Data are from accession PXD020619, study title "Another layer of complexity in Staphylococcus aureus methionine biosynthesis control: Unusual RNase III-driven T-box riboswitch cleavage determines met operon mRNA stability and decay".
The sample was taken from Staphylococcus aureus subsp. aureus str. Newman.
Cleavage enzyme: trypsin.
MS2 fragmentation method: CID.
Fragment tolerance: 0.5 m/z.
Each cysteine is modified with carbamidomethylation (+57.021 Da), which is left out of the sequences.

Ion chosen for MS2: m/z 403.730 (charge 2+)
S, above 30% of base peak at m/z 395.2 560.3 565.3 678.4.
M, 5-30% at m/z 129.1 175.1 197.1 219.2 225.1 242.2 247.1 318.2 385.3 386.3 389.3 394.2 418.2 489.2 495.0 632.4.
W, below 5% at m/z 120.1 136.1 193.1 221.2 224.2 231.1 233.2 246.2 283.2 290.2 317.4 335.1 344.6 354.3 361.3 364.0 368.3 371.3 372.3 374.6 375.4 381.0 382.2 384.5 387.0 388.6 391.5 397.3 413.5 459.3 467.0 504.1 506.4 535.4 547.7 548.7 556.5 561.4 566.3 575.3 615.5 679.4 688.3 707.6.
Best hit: KLFGADR
Estimated confidence: near certain
Molecular formula: C36H59N11O10
Calculated monoisotopic mass: 805.4446 Da
Share of listed intensity explained: 58%
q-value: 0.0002
Order not shown by the fragments: G4-A5
Ion assignments: y1 +R 175.1, y2 +D 290.2, y4 +GA 418.2, y5 +F 565.3, y6 +L 678.4, b2 +KL 242.2, b3 +F 389.3, b6 +GAD 632.4, b2-H2O 224.2, b2-NH3 225.1, b3-H2O 371.3, b3-NH3 372.3, precursor-H2O++ 395.2, y5 M+1 566.3, y6 M+1 679.4